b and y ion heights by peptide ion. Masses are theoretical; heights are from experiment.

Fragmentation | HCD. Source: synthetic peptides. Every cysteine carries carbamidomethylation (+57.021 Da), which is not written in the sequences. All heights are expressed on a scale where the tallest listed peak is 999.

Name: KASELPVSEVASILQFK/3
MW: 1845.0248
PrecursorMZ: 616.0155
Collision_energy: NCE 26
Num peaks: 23
147.113 130 y(1)
294.181 160 y(2)
313.679 230 b(6)^2+
363.213 30 b(7)^2+
406.729 40 b(8)^2+
416.214 30 b(4)
422.240 150 y(3)
471.251 200 b(9)^2+
520.785 220 b(10)^2+
529.298 400 b(5)
535.324 440 y(4)
556.303 150 b(11)^2+
626.351 100 b(6)
648.408 230 y(5)
659.374 50 y(12)^2+
725.419 360 b(7)
735.440 869 y(6)
806.477 999 y(7)
812.451 90 b(8)
905.545 260 y(8)
941.494 999 b(9)
1040.562 140 b(10)
1121.620 140 y(10)

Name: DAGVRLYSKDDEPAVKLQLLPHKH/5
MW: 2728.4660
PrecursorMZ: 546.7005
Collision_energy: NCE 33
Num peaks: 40
156.077 999 y(1)
187.071 260 b(2)
211.119 20 y(3)^2+
244.093 60 b(3)
259.645 370 y(4)^2+
284.172 260 y(2)
316.187 20 y(5)^2+
343.161 10 b(4)
371.901 20 y(9)^3+
421.231 110 y(3)
436.759 10 y(7)^2+
460.954 100 y(12)^3+
493.301 40 y(8)^2+
495.772 20 b(9)^2+
499.262 30 b(5)
518.283 559 y(4)
553.285 60 b(10)^2+
557.348 40 y(9)^2+
582.300 40 b(16)^3+
606.882 30 y(10)^2+
610.799 50 b(11)^2+
612.346 30 b(6)
619.995 20 b(17)^3+
623.351 20 y(16)^3+
631.367 40 y(5)
642.401 20 y(11)^2+
652.362 20 y(17)^3+
662.681 30 b(18)^3+
675.320 80 b(12)^2+
690.927 80 y(12)^2+
700.376 20 b(19)^3+
744.452 30 y(6)
759.365 50 b(14)^2+
775.410 40 b(7)
808.899 100 b(15)^2+
862.442 30 b(8)
870.476 10 y(15)^2+
872.510 10 y(7)
872.947 20 b(16)^2+
929.489 30 b(17)^2+

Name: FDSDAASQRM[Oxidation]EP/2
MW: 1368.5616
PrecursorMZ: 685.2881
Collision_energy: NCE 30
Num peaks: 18
263.103 679 b(2)
350.135 150 b(3)
382.174 30 y(6)^2+
417.692 40 y(7)^2+
453.211 50 y(8)^2+
465.162 220 b(4)
510.724 10 y(9)^2+
536.199 120 b(5)
548.250 230 y(4)
554.240 30 y(10)^2+
607.236 70 b(6)
694.268 20 b(7)
763.340 999 y(6)
834.377 849 y(7)
905.415 410 y(8)
1020.441 210 y(9)
1107.474 330 y(10)
1222.500 130 y(11)

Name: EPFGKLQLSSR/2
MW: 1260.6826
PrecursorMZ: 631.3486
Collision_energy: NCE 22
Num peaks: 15
175.119 20 y(1)
227.103 30 b(2)
262.151 40 y(2)
349.183 90 y(3)
444.767 70 y(8)^2+
462.267 100 y(4)
518.301 440 y(9)^2+
559.287 30 b(5)
566.827 999 y(10)^2+
590.326 160 y(5)
672.372 40 b(6)
703.410 290 y(6)
831.505 30 y(7)
888.526 140 y(8)
1035.595 100 y(9)

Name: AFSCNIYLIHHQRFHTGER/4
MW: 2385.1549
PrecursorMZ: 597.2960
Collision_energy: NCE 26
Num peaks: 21
175.119 22 y(1)
219.113 176 b(2)
306.145 22 b(3)
435.550 11 y(10)^3+
473.245 11 y(11)^3+
510.939 33 y(12)^3+
515.763 44 y(8)^2+
565.294 165 y(13)^3+
584.292 99 y(9)^2+
602.989 66 y(14)^3+
641.003 143 y(15)^3+
652.821 121 y(10)^2+
694.346 198 y(16)^3+
695.008 154 b(17)^3+
709.363 77 y(11)^2+
723.357 999 y(17)^3+
765.905 88 y(12)^2+
772.380 22 y(18)^3+
847.437 285 y(13)^2+
903.979 55 y(14)^2+
961.001 110 y(15)^2+

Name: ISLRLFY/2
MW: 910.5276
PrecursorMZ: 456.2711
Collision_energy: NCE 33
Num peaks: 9
182.081 90 y(1)
201.123 60 b(2)
329.150 30 y(2)
470.309 90 b(4)
583.393 50 b(5)
598.335 50 y(4)
711.419 310 y(5)
730.461 90 b(6)
798.451 999 y(6)

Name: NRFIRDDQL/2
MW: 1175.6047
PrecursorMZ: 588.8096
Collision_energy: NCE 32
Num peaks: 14
132.102 30 y(1)
260.160 10 y(2)
271.151 50 b(2)
344.206 40 b(5)^2+
401.720 250 b(6)^2+
418.220 20 b(3)
459.233 999 b(7)^2+
523.262 80 b(8)^2+
531.304 90 b(4)
531.788 30 y(8)^2+
646.315 30 y(5)
759.400 40 y(6)
906.468 140 y(7)
917.459 20 b(7)

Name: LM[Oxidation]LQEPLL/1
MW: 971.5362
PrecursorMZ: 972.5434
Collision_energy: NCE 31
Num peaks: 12
132.102 20 y(1)
245.186 190 y(2)
261.127 999 b(2)
342.239 529 y(3)
374.211 450 b(3)
471.281 110 y(4)
502.269 340 b(4)
599.340 30 y(5)
631.312 410 b(5)
712.424 40 y(6)
728.365 30 b(6)
841.449 50 b(7)